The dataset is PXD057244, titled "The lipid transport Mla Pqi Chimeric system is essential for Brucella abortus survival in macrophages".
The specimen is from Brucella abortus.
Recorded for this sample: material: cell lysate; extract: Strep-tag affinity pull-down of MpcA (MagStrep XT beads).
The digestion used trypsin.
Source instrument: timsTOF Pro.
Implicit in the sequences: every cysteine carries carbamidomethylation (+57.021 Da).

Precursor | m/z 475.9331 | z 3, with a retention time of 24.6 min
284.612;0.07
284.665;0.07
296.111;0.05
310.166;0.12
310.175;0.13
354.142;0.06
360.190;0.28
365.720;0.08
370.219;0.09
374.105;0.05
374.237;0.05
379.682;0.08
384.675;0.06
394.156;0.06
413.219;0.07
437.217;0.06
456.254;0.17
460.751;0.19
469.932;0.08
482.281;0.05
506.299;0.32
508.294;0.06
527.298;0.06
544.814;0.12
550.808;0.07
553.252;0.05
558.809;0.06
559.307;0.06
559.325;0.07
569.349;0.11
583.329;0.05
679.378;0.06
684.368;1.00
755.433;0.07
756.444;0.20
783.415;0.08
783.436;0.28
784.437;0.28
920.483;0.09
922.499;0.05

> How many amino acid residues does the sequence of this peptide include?
A total of 12 residues.

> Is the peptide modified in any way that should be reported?
Modifications to report: none.

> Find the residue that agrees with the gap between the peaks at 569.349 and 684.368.
The difference is 115.019, which corresponds to aspartate (D), residue mass 115.027.

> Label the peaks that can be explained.
- y2 +YK, 310.175
- y4 +PV, 506.299
- b4, 456.254
- b5 +L, 569.349
- b6 +D, 684.368
- b7 +V, 783.436
- b8 +H, 920.483
- b8²⁺, 460.751
- b10²⁺ +PV, 558.809
- parent-H2O³⁺, 469.932
- internal PVY, 360.190
- b10²⁺+i, 559.307
- b7+i, 784.437

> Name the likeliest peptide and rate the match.
1. LRADLDVHPVYK (very strong)

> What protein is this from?
Carbamoyl phosphate synthase large chain (carB, Q57C24), residues 570 to 581.

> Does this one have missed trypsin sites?
Cleavage did not occur after R2; the total is 1.